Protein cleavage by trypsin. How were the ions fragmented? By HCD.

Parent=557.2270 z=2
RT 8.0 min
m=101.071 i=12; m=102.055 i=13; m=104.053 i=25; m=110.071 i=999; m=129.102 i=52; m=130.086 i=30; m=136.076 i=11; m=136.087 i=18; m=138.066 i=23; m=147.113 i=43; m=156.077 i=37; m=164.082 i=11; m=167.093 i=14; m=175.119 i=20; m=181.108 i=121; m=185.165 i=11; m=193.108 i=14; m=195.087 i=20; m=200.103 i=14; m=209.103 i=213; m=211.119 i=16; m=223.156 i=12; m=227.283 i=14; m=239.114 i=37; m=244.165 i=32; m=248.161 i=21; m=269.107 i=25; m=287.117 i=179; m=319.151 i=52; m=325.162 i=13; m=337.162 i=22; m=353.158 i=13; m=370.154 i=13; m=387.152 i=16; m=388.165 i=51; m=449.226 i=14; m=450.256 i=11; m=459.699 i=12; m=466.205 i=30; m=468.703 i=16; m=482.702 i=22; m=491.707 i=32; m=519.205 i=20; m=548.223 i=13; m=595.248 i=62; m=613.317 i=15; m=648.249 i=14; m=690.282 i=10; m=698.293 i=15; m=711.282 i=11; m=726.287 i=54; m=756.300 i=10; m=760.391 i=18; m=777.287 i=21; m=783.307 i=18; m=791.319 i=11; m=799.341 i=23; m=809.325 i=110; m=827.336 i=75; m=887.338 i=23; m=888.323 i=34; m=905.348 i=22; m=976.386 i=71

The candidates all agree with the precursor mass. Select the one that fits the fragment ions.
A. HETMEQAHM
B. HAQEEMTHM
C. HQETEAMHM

Select B (HAQEEMTHM). Matched ions (b and y): 5 for A, 14 for B and 4 for C.

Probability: 99%
Peaks accounted for:
101.071  immonium Q
102.055  immonium E
104.053  immonium M
110.071  immonium H
181.108  a(2)
200.103  int AQ
209.103  b(2)
211.119  int TH-CO
239.114  int TH
269.107  y(2)-H2O
287.117  y(2)
319.151  b(3)-H2O
337.162  b(3)
370.154  y(3)-H2O
387.152  int QEE
388.165  y(3)
466.205  b(4)
482.702  b(8)++
519.205  y(4)
548.223  precursor-H2O++
595.248  b(5)
648.249  y(5)
698.293  a(6)
726.287  b(6)
777.287  y(6)
799.341  a(7)
809.325  b(7)-H2O
827.336  b(7)
887.338  y(7)-H2O
888.323  y(7)-NH3
905.348  y(7)
976.386  y(8)